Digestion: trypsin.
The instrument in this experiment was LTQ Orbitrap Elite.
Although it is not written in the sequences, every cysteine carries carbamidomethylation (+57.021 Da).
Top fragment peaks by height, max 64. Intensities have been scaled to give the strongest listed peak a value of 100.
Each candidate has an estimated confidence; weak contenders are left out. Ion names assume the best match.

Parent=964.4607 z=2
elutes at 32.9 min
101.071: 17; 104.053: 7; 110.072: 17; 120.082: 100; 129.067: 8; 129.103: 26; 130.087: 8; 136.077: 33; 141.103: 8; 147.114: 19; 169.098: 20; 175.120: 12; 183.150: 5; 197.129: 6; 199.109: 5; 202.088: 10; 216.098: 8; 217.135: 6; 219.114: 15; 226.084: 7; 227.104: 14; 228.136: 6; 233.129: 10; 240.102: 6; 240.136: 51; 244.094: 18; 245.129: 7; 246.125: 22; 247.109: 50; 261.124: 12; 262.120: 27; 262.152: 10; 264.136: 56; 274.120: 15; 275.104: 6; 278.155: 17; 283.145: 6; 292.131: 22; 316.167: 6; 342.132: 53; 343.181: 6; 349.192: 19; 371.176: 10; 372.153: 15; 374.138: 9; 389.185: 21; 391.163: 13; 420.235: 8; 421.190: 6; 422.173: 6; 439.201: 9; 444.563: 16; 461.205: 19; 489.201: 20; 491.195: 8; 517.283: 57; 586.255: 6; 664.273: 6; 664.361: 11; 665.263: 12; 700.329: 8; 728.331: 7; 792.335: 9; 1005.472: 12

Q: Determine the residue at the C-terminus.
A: Lysine (K)

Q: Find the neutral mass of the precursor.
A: Subtract 1.00728 from the m/z and multiply the result by 2: 1926.907 Da.

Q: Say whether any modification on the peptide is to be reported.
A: No, none.

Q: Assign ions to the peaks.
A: 147.114 -> y1, 278.155 -> y2, 349.192 -> y3, 517.283 -> y5, 1005.472 -> y9, 292.131 -> b2, 439.201 -> b3, 129.103 -> y1-H2O, 130.087 -> y1-NH3, 274.120 -> b2-H2O, 275.104 -> b2-NH3, 421.190 -> b3-H2O, 422.173 -> b3-NH3, 664.273 -> b5-H2O, 665.263 -> b5-NH3, 792.335 -> b6-H2O, 101.071 -> a1, 264.136 -> a2, 141.103 -> int PA-CO, 169.098 -> int PA, 199.109 -> int PE-CO, 216.098 -> int NE-CO, 217.135 -> int FP-CO, 226.084 -> int NE-H2O, 227.104 -> int PE, 240.136 -> int PAA, 244.094 -> int NE, 245.129 -> int FP, 262.120 -> int FN, 316.167 -> int FPA, 342.132 -> int PED, 371.176 -> int PAAM, 372.153 -> int NEQ, 391.163 -> int FNE, 489.201 -> int PEDF, 586.255 -> int PEDFP, 104.053 -> Imm-M, 120.082 -> Imm-F, 136.077 -> Imm-Y

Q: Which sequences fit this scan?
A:
#1 QYFNEQLPEDFPAAMK | 0.99

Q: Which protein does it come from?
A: phosphoenolpyruvate carboxykinase (GTP) (CLF_103490, H2KQ97, Clonorchis sinensis), residues 590 to 605; it is shared, with other genes numbering 2.

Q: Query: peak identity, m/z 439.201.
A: Assignment for m/z 439.201: b3, i.e. the first 3 residues (QYF), charge 1+.

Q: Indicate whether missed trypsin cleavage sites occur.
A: None present.

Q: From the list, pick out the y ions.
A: y1, y2, y3, y5 and y9.